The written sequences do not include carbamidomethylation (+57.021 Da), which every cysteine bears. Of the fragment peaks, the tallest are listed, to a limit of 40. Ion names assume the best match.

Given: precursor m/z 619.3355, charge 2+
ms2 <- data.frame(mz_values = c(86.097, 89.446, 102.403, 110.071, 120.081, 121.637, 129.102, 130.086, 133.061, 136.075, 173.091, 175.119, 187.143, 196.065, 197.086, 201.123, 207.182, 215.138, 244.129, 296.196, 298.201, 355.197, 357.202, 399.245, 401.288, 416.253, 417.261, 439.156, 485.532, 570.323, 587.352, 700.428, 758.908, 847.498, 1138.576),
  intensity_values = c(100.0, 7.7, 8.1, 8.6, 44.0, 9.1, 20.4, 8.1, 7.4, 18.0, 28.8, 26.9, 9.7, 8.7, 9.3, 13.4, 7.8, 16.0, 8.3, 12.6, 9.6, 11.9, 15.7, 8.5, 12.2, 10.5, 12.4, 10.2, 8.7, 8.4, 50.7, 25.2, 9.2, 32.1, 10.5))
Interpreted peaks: y1 +R at 175.119, y3 +IL at 401.288, y5 +GE at 587.352, y6 +L at 700.428, y7 +F at 847.498, y10 +SGM[Oxidation] at 1138.576, b3 +VSG at 244.129, y5-NH3 at 570.323, Imm-L/I at 86.097, Imm-F at 120.081
Ranking:
1. VSGM[Oxidation]FLGEILR [near certain]
Error: +2.3 ppm | Explained intensity: 52% | Protein match: Phosphotransferase (ASPBRDRAFT_129535, A0A1L9UE40) | Protein positions: 306-316 | Residues the ladder does not order: S2-G3, G7-E8

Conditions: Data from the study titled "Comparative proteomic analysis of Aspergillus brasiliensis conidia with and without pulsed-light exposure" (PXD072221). Sample species: Aspergillus brasiliensis CBS 101740. Conditions of this sample: strain: CBS 101740; material: conidia; treatment: untreated control; dose: 0 J/cm2. Proteolysis: trypsin. Analysis was carried out on Q Exactive HF.